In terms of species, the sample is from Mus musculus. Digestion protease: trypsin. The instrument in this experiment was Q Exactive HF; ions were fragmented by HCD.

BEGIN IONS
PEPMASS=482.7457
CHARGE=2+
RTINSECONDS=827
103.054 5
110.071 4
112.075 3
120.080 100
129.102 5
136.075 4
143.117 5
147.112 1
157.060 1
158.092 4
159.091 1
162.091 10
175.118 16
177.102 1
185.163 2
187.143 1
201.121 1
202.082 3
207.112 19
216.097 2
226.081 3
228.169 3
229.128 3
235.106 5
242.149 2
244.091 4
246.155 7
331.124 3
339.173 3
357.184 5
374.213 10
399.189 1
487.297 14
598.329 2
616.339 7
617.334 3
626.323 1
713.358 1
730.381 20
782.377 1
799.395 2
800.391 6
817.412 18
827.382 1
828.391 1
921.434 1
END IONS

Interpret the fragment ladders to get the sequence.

The 2+ precursor at m/z 482.7457 corresponds to a neutral mass of 963.477 Da.

y fragments, read from the C-terminus, starting with one water and one proton (19.018):
y1 175.118: +156.100 = R
y2 246.155: +71.037 = A
y3 374.213: +128.058 = Q
y4 487.297: +113.084 = L/I
y5 616.339: +129.042 = E
y6 730.381: +114.042 = N
y7 817.412: +87.031 = S
MH+ - last y ion: 147.07 = F

FSNELQAR matches; calculated mass 963.477 Da. Note that the steps do not separate L from I.

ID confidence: 0.99
Peak assignments:
| m/z | ion |
|---|---|
| 120.080 | immonium F |
| 158.092 | y1-NH3+ |
| 175.118 | y1+ |
| 202.082 | internal SN |
| 207.112 | a2+ |
| 216.097 | internal NE-CO |
| 226.081 | internal NE-H2O |
| 229.128 | y2-NH3+ |
| 235.106 | b2+ |
| 242.149 | internal LQ |
| 244.091 | internal NE |
| 246.155 | y2+ |
| 331.124 | internal SNE |
| 357.184 | y3-NH3+ |
| 374.213 | y3+ |
| 487.297 | y4+ |
| 598.329 | y5-H2O+ |
| 616.339 | y5+ |
| 713.358 | y6-NH3+ |
| 730.381 | y6+ |
| 799.395 | y7-H2O+ |
| 800.391 | y7-NH3+ |
| 817.412 | y7+ |